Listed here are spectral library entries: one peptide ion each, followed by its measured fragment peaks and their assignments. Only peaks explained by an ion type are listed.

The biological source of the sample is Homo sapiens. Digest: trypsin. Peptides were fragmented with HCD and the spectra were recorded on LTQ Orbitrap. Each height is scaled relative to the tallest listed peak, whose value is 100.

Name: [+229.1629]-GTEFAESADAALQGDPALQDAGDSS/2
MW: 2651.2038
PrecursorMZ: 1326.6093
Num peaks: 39
141.1013 7 PA-CO internal
159.0755 4 SA internal
169.0964 19 PA internal
219.1126 4 FA internal
230.1695 5 cleaved tag
242.1493 15 LQ internal
244.0927 8 QD internal
270.1078 5 GDP internal
282.1805 16 PAL internal
284.1230 6 DPA internal
301.1143 6 QGD internal
315.1289 7 QDA internal
331.1257 5 AGDS internal
341.1433 6 GDPA internal
357.1757 18 LQD internal
359.1180 6 DAGD internal
397.2056 4 DPAL internal
410.2386 32 PALQ internal
414.1961 4 LQGD internal
517.2809 41 b3
525.2659 37 PALQD internal
596.3016 5 PALQDA internal
636.3548 8 a4
664.3491 31 b4
679.2498 15 y7
735.3842 38 b5
864.4263 57 b6
951.4579 32 b7
960.4194 35 y10
1004.4924 8 b8-H2O
1022.4969 18 b8
1119.5143 8 b9-H2O
1137.5214 100 b9
1208.5583 50 b10
1261.5804 6 b11-H2O
1279.5947 100 b11
1392.6758 28 b12
1520.7269 6 b13
1692.7793 9 b15
Estimated probability: 99%

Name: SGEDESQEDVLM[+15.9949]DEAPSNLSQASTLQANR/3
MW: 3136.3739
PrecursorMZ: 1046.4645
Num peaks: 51
157.0973 5 PS-CO internal
175.1190 16 y1
185.0920 7 PS internal
216.0980 11 SQ internal
245.0766 17 ED internal
261.1268 7 LM[+15.9949] internal
263.0698 13 M[+15.9949]D internal
281.1249 13 PSN-H2O internal
289.1619 13 y2
299.1350 32 PSN internal
316.1144 5 DEA internal
360.1989 28 y3
371.1195 7 b4-H2O
376.1531 13 LM[+15.9949]D internal
389.1302 12 b4
392.1115 12 M[+15.9949]DE internal
412.2188 18 PSNL internal
460.1671 9 DESQ internal
463.1497 9 M[+15.9949]DEA internal
471.2276 6 y4-NH3
488.2576 33 y4
499.2519 7 PSNLS internal
500.1632 9 b5-H2O
505.1971 7 LM[+15.9949]DE internal
518.1729 13 b5
601.3412 21 y5
605.2047 5 b6
627.3106 6 PSNLSQ internal
702.3892 28 y6
733.2653 7 b7
735.3748 6 y14-NH3^2+
743.8832 17 y14^2+
789.4208 71 y7
844.2957 6 b8-H2O
860.4579 71 y8
862.3067 9 b8
959.3204 8 b9-H2O
971.4954 7 y9-NH3
977.3317 16 b9
988.5165 42 y9
1057.5410 7 y10-H2O
1058.3901 8 b10-H2O
1058.5243 11 y10-NH3
1075.5481 100 y10
1076.4017 12 b10
1188.6327 22 y11
1189.4827 6 b11
1302.6700 13 y12
1389.7064 9 y13
1469.7411 7 y14-NH3
1486.7589 36 y14
Estimated probability: 99%